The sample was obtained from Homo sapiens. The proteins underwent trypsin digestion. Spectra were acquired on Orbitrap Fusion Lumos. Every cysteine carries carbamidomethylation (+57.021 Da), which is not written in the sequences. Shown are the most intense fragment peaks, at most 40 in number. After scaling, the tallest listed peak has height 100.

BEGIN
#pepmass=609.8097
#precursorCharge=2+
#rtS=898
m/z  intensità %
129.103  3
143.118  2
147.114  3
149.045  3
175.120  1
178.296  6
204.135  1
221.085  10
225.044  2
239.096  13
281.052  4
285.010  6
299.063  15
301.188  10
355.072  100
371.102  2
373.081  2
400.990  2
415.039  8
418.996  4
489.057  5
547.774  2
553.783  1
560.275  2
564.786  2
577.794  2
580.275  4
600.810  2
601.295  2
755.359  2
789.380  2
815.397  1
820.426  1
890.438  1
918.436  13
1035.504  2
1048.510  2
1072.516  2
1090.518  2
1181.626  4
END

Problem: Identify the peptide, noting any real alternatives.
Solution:
- VAFERGEEPGK, 99%

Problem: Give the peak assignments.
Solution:
y1-H2O 129.103
a2 143.118
y1 147.114
y2 204.135
y3 301.188
y10++ 560.275
parent-H2O++ 600.810
parent-NH3++ 601.295
a8 890.438
b8 918.436
y9 1048.510
b10 1072.516

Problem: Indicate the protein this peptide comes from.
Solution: ATP-dependent RNA helicase A (DHX9, Q08211), residues 457 to 467.

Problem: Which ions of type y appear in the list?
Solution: y1, y2, y3, y9 and y10.

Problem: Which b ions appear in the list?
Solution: b8 and b10.